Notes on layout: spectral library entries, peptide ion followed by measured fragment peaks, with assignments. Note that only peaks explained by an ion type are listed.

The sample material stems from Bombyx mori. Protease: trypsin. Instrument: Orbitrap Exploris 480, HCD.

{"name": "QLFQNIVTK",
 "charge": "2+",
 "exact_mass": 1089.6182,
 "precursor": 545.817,
 "m_z": [120.081,129.102,130.087,147.113,214.155,248.161,347.230,574.357,613.311,685.395,702.415,726.391,849.486],
 "rel_int": [100,29,17,29,30,32,15,16,16,13,14,17,23],
 "assignment": ["immonium F","y1-H2O","y1-NH3","y1","a2","y2","y3","y5","b5-H2O","y6-NH3","y6","b6-H2O","y7"]}
Probability correct: 99%

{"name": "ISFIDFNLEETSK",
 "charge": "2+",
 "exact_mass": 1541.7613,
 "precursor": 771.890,
 "m_z": [173.129,183.114,201.124,207.114,228.135,229.119,233.166,234.145,235.108,261.160,330.182,335.194,348.194,376.188,377.145,446.227,463.223,464.237,490.232,593.280,706.364,803.381,820.407,967.476,1064.495,1065.482,1082.504,1195.588,1342.659,1429.694],
 "rel_int": [27,14,30,27,7,6,43,9,22,9,60,20,15,14,12,9,6,23,10,27,20,6,29,40,8,7,100,43,17,20],
 "assignment": ["a2","b2-H2O","b2","internal SF-CO","internal NL","internal ID","internal FI-CO","y2","internal SF","internal FI","b3-H2O","y3","b3","internal FID","internal DFN","y4-H2O","internal SFID","y4","internal IDFN","y5","y6","y7-NH3","y7","y8","y9-H2O","y9-NH3","y9","y10","y11","y12"]}
Probability correct: 99%

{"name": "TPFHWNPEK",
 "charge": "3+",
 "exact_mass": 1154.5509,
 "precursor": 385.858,
 "m_z": [129.103,130.066,130.087,147.113,159.094,171.113,187.108,199.108,258.145,276.157,352.176,373.209,382.189,405.699,438.189,479.234,487.251,527.759,673.332,682.308,810.393],
 "rel_int": [92,40,73,100,61,23,40,27,19,16,24,87,39,52,20,23,29,14,43,32,30],
 "assignment": ["y1-H2O","y2-NH3^2","y1-NH3","y1","immonium W","a2","y3^2","b2","y2-H2O","y2","y8^3","y3","internal PFH","y6^2","internal HWN","y7^2","y4","y8^2","y5","internal PFHWN","y6"]}
Probability correct: 99%

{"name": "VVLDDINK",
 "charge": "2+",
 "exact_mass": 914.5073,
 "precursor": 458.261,
 "m_z": [129.103,130.087,147.113,171.150,199.145,261.157,344.146,489.269,604.293,717.379,816.450],
 "rel_int": [66,40,64,100,29,46,30,14,19,48,11],
 "assignment": ["y1-H2O","y1-NH3","y1","a2","b2","y2","internal LDD","y4","y5","y6","y7"]}
Probability correct: 99%

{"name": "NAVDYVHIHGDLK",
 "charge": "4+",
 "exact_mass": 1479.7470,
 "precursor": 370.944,
 "m_z": [158.093,260.198,310.116,361.199,375.226,410.229,423.200,432.246,459.762,515.226,569.304,598.810,682.390,819.443],
 "rel_int": [35,100,31,20,15,65,21,26,42,21,54,20,43,29],
 "assignment": ["a2","y2","internal HGD","y9^3","y3","y7^2","internal IHGD","y4","y8^2","internal DYVH","y5","y10^2","y6","y7"]}
Probability correct: 99%